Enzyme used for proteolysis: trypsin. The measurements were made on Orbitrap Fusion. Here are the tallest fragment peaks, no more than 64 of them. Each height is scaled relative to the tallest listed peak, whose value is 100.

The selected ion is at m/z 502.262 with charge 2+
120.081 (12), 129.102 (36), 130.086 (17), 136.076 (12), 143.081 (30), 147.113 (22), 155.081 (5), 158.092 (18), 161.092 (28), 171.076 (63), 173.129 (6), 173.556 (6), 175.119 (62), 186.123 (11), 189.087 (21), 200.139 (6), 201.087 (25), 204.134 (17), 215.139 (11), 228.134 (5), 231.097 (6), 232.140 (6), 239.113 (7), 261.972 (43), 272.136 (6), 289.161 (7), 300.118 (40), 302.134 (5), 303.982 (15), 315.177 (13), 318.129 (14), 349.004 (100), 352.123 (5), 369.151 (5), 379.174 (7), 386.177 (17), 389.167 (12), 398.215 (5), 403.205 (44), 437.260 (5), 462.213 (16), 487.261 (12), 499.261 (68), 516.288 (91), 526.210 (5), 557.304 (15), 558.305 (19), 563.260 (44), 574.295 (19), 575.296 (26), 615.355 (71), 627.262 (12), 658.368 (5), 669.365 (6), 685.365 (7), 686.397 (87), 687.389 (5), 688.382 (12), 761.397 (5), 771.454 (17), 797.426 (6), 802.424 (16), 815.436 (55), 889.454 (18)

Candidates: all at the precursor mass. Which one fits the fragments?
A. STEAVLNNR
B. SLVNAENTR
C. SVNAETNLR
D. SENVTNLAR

STEAVLNNR, candidate A.

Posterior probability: 0.99
Peaks accounted for: 516.288 -> y(4) | 686.397 -> y(6) | 615.355 -> y(5) | 499.261 -> y(4)-17 | 171.076 -> b(2)-18 | 175.119 -> y(1) | 815.436 -> y(7) | 403.205 -> y(3) | 300.118 -> b(3)-18 | 161.092 -> a(2) | 201.087 -> int. EA | 189.087 -> b(2) | 158.092 -> y(1)-17 | 386.177 -> y(3)-17 | 318.129 -> b(3) | 389.167 -> b(4) | 289.161 -> y(2) | 272.136 -> y(2)-17 | 669.365 -> y(6)-17 | 200.139 -> int. LN-28 | 797.426 -> y(7)-18 | 231.097 -> int. TE | 302.134 -> int. TEA | 228.134 -> int. LN